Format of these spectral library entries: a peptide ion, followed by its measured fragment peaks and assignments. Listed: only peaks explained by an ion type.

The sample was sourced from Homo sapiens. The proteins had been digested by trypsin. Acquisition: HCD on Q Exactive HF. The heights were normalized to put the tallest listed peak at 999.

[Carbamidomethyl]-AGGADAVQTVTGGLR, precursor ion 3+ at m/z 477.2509
101.072 <999> a1
129.066 <187> b1
141.066 <209> int TG-H2O
143.118 <759> int AV-CO
158.092 <305> a2
159.077 <240> int TG
171.113 <175> int AV
173.128 <347> int TV-CO
175.119 <610> y1
186.087 <424> b2
201.124 <229> int TV
228.135 <184> int VQ
243.109 <389> b3
314.148 <319> b4
402.247 <422> y4
429.172 <198> b5
472.220 <153> a6
500.210 <442> b6
503.295 <928> y5
602.365 <371> y6
703.409 <576> y7
813.461 <172> y8-H2O
814.439 <202> y8-NH3
831.466 <167> y8
How sure: very likely